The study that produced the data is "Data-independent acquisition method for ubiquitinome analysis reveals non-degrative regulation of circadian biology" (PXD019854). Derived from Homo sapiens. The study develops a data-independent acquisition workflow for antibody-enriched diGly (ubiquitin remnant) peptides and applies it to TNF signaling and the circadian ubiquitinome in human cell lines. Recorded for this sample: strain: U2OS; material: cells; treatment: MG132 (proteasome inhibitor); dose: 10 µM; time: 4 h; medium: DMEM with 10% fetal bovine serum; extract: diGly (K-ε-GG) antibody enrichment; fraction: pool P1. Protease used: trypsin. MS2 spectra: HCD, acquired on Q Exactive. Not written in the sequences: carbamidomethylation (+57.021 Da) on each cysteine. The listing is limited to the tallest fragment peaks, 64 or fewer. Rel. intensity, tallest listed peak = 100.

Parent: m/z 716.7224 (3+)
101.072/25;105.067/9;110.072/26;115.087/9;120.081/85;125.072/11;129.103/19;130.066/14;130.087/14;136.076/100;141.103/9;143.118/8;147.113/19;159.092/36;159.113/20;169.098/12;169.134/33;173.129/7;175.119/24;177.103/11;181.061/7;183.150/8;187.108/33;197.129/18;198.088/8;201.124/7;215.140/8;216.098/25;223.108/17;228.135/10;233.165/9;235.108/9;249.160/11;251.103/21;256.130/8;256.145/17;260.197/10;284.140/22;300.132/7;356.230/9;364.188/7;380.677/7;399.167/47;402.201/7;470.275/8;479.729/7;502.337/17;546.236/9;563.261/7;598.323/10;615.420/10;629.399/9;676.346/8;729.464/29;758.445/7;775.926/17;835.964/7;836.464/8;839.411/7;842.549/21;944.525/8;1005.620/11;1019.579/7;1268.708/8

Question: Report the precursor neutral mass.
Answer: Multiplying (m/z − 1.00728) by 3 gives a neutral mass of 2147.145 Da.

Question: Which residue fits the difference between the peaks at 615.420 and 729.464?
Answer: The residue mass of asparagine (N) is 114.043, which matches the gap of 114.044.

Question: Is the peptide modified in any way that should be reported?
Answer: Yes. On the peptide: a diglycine remnant of ubiquitin on K15.

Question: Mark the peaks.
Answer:
101.072	imm. Q
120.081	imm. F
129.103	y1-18
130.087	y1-17
136.076	imm. Y
147.113	y1
159.092	imm. W
159.113	a2
169.098	b2-18
169.134	int(PV-28)
187.108	b2
197.129	int(PV)
198.088	int(SQ-18)
216.098	int(SQ)
228.135	int(IN)
256.130	b3-18
256.145	int(PW-28)
260.197	y2
284.140	int(PW)
356.230	int(LK[GG])
399.167	int(PWD)
402.201	b4
470.275	int(NLK[GG])
502.337	y3
546.236	int(PWDF)
598.323	b6
615.420	y4
729.464	y5
775.926	y11(2+)
842.549	y6
1005.620	y7

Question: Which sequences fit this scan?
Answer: VSSQPVPWDFYINLK[GG]LK [99%]

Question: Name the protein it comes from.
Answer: Mitotic checkpoint serine/threonine-protein kinase BUB1 beta (BUB1B, O60566), residues 796 to 812.

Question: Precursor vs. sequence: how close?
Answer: Error +1.8 ppm vs. calculated m/z 716.7211.

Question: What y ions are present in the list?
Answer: y1, y2, y3, y4, y5, y6, y7 and y11.

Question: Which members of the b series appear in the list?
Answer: b2, b4 and b6.